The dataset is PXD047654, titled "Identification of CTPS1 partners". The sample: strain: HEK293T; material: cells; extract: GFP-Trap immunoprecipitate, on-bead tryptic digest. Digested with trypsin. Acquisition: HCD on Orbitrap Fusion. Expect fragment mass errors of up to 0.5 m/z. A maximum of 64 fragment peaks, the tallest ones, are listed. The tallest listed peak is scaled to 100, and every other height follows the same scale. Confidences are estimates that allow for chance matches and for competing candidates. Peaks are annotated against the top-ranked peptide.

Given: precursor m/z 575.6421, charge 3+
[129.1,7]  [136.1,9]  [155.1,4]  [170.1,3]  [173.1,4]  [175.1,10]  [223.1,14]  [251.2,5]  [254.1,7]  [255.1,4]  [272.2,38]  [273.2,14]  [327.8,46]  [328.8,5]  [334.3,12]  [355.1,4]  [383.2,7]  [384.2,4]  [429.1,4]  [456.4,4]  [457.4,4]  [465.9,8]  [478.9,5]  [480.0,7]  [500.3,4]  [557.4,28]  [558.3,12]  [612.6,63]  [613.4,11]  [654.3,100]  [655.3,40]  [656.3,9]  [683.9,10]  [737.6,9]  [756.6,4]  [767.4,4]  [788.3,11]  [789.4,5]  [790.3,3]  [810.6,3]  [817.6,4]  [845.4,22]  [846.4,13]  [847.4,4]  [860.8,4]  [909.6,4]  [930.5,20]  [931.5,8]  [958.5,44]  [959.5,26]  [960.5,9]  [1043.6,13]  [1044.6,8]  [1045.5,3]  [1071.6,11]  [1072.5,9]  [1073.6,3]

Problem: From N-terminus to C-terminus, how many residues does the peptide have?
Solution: Length: 16 residues.

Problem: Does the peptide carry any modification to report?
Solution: None to report.

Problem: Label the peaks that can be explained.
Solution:
| m/z | ion |
|---|---|
| 175.1 | y1 |
| 254.1 | y2-H2O |
| 272.2 | y2 |
| 327.8 | y6++ |
| 383.2 | y3-H2O |
| 500.3 | y4 |
| 557.4 | y5 |
| 558.3 | y5 13C |
| 654.3 | y6 |
| 655.3 | y6 13C |
| 767.4 | y7 |
| 788.3 | b7 |
| 789.4 | b7 13C |
| 845.4 | b8 |
| 846.4 | b8 13C |
| 930.5 | a9 |
| 958.5 | b9 |
| 959.5 | b9 13C |
| 1043.6 | a10 |
| 1071.6 | b10 |
| 1072.5 | b10 13C |

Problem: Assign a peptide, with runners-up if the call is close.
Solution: GIRSQMDGLIPGVEPR (confidence 99%)

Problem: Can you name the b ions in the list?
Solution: b7, b8, b9 and b10.

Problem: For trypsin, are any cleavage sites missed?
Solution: Missed after R3; count 1.

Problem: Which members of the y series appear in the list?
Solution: y1, y2, y4, y5, y6 and y7.